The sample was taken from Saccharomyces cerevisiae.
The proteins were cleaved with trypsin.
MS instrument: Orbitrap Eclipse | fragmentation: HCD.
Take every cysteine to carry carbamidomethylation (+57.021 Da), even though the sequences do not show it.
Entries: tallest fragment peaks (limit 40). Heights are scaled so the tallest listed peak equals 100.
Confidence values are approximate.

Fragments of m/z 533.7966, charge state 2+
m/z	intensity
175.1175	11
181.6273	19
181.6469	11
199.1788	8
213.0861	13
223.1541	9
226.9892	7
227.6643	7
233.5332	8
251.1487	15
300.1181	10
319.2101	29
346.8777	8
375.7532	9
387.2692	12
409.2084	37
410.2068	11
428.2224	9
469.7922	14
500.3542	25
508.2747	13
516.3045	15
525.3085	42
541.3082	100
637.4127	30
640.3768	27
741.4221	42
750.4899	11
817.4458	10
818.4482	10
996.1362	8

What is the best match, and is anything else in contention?
DPITVPAPTR
Est. probability: 99%

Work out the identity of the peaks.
[(541.3082, "y5"), (741.4221, "y7"), (409.2084, "b4-H2O"), (640.3768, "y6"), (508.2747, "b5-H2O"), (213.0861, "b2"), (175.1175, "y1")]

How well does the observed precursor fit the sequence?
Theoretical m/z = 533.7982, thus error = -3.0 ppm.

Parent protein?
Reticulon-like protein 2 (RTN2, Q12443), residues 351 to 360.